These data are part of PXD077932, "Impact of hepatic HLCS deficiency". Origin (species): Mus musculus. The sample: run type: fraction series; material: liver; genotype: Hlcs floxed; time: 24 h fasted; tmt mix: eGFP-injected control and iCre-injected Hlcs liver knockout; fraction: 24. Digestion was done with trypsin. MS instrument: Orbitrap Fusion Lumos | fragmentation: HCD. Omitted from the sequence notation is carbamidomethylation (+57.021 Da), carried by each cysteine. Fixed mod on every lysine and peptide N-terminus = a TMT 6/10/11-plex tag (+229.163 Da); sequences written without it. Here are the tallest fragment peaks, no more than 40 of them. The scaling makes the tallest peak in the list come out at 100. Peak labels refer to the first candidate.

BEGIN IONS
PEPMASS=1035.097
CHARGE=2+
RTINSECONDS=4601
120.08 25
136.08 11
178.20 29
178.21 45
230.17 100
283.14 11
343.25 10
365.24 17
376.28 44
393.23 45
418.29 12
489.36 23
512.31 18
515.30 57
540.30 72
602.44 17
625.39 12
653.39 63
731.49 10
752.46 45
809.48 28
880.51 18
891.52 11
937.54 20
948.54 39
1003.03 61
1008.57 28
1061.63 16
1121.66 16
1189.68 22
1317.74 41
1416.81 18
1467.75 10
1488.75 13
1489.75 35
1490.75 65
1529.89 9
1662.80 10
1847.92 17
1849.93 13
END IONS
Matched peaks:
- 376.28: y1
- 489.36: y2
- 602.44: y3
- 731.49: y4
- 891.52: y5
- 948.54: y6
- 1061.63: y7
- 1189.68: y9
- 1317.74: y11
- 1416.81: y12
- 1529.89: y13
- 393.23: b1
- 540.30: b2
- 653.39: b3
- 752.46: b4
- 809.48: b5
- 880.51: b6
- 937.54: b7
- 1008.57: b8
- 1121.66: b9
- 1467.75: b12
- 365.24: a1
- 512.31: a2
- 625.39: a3
- 120.08: imm(F)
- 136.08: imm(Y)
- 230.17: cleaved tag
Likeliest peptide: YFLVGAGAIGCELLK
Conf.: very strong, 99%
Alternatives: none close
PTMs: only the fixed ones
Calculated mass: 2068.1797 Da
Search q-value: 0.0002